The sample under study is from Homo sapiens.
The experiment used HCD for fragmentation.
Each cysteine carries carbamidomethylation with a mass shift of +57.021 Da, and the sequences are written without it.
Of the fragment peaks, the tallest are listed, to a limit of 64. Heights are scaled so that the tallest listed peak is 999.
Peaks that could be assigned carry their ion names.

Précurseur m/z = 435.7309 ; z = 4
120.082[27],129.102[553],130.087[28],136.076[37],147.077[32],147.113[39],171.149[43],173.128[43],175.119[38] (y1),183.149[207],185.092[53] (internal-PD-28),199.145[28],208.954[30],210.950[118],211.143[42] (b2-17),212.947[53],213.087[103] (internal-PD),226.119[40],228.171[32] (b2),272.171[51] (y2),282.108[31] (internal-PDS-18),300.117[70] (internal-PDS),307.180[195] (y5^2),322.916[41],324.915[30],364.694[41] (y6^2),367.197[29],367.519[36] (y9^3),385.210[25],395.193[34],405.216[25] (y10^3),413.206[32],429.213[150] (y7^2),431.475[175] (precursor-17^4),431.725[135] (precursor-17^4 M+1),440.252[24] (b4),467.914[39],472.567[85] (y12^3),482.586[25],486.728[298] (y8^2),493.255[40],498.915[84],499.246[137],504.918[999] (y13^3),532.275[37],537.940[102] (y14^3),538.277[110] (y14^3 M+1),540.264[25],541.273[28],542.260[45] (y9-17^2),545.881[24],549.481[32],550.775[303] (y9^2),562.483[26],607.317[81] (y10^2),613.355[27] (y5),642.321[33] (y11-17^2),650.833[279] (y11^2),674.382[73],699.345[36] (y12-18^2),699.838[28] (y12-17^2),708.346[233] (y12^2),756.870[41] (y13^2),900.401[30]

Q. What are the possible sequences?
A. KVPDSLKDEDNARPR
Confidence: 99%

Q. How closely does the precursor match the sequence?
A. The computed m/z is 435.7313; the error is therefore -1.0 ppm.

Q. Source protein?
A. Forkhead box protein R2 (FOXR2, Q6PJQ5), residues 252 to 266.

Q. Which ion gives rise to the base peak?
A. At m/z 504.918: y13^3, corresponding to the last 13 residues (PDSLKDEDNARPR), charge 3+.

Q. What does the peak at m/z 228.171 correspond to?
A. The peak at m/z 228.171 comes from b2, that is, the first 2 residues (KV), charge 1+.